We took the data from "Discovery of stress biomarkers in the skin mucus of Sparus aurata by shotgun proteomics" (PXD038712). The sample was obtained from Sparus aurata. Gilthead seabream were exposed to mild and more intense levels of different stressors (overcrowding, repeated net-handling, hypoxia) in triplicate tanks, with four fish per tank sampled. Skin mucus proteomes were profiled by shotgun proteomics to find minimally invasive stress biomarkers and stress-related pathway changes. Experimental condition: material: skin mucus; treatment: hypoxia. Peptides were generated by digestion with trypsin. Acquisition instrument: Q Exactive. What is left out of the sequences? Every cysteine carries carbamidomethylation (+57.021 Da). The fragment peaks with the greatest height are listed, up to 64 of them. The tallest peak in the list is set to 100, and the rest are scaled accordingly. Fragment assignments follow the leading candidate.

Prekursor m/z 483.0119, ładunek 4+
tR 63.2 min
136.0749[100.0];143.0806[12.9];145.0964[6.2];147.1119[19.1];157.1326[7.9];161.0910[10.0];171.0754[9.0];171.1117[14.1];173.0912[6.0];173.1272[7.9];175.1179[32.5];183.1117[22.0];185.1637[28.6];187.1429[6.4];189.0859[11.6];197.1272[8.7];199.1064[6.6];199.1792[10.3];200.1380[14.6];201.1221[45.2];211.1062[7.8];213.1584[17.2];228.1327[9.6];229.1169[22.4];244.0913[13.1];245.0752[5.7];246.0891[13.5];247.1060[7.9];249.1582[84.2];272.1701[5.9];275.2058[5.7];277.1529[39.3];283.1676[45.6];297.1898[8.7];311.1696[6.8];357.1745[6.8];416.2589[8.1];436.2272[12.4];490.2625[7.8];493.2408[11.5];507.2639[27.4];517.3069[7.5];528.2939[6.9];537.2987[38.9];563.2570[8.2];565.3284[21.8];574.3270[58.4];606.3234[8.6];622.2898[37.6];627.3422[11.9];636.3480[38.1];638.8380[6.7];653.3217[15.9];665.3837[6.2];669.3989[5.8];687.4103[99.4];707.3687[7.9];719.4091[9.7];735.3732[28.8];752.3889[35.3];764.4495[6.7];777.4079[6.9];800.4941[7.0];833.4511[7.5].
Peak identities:
161.0910,a2
171.0754,b2-H2O
175.1179,y1
189.0859,b2
272.1701,y2
283.1676,y4^2
528.2939,y9-H2O^2
537.2987,y9^2
565.3284,y4
627.3422,y11-H2O^2
636.3480,y11^2
777.4079,y6
Proposed peptide: STENLLPTPAKPDHRPR (good)
Modified residues: none
Precursor mass error: -2.2 ppm
Bond coverage: 7 of 16
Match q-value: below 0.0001
Protein match: SH3 domain containing 21 (sh3d21, A0A671XES5)
Location: 410-426
Species: Sparus aurata
Precursor neutral mass: 1928.018 Da